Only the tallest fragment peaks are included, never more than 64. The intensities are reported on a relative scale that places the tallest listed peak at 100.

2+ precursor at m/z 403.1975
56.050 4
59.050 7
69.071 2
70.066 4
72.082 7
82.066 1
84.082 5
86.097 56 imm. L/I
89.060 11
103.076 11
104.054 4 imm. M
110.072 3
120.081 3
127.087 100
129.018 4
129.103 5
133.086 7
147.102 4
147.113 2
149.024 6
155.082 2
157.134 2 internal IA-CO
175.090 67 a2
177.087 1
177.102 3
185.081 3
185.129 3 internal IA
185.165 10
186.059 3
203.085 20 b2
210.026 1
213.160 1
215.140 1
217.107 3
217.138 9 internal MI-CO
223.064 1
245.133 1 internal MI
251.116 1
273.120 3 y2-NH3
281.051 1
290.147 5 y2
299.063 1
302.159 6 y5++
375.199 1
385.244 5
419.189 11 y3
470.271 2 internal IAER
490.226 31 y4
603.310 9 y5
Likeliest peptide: AMIAERD (90%)
Formula: C32H56N10O12S
Mass error: +0.6 ppm
Intensity explained: 51%
Bond coverage: 4 of 6
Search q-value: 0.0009
Protein match: 3-hydroxyacyl-[acyl-carrier-protein] dehydratase FabZ (fabZ, O25928)
Location: 153-159
Protein's organism: Helicobacter pylori

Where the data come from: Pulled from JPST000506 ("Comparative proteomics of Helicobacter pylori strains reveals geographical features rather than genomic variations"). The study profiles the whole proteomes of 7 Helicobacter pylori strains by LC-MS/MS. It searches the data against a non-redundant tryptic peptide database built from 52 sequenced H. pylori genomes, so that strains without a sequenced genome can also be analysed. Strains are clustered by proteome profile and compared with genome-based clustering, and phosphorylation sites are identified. Sample details: organism: Helicobacter pylori. The proteins had been digested by trypsin.